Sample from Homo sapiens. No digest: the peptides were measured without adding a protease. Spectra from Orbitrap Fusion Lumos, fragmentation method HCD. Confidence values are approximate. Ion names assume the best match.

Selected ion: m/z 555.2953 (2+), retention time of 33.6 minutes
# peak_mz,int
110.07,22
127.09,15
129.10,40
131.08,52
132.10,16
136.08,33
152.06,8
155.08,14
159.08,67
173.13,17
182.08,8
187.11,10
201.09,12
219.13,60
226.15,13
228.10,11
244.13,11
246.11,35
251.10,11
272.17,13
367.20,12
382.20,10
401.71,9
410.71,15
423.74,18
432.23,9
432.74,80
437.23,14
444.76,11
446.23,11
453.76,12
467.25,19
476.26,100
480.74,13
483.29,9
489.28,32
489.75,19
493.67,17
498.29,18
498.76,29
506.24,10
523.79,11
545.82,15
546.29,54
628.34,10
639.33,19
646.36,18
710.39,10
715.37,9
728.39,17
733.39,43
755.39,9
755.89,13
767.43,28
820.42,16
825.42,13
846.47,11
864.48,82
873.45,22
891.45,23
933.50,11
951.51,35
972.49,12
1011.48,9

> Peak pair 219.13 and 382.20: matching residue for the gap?
Difference 163.07, in line with tyrosine (Y) (residue mass 163.06).

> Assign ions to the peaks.
- y1 +L, 132.10
- y2 +S, 219.13
- y3 +Y, 382.20
- y5 +EK, 639.33
- y6 +K, 767.43
- y7 +P, 864.48
- y7^2+, 432.74
- y8 +S, 951.51
- y8^2+, 476.26
- b2 +SA, 159.08
- b3 +S, 246.11
- b7, 728.39
- b8 +Y, 891.45
- b8^2+, 446.23
- b9^2+ +S, 489.75
- y7-H2O, 846.47
- y7-H2O^2+, 423.74
- y8-H2O, 933.50
- y8-H2O^2+, 467.25
- b3-H2O, 228.10
- b7-H2O, 710.39
- b8-H2O, 873.45
- b8-H2O^2+, 437.23
- b9-H2O^2+, 480.74
- a2, 131.08
- prec-H2O^2+, 546.29
- internal-PK, 226.15
- internal-YS, 251.10
- internal-PKEK, 483.29
- internal-PKEKY, 646.36
- internal-PKEKYS, 733.39
- Y immonium, 136.08

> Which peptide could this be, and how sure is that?
SASPKEKYSL - confident

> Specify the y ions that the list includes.
y1, y2, y3, y5, y6, y7 and y8.

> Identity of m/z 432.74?
That peak, m/z 432.74, is y7^2+: the last 7 residues (PKEKYSL), charge 2+.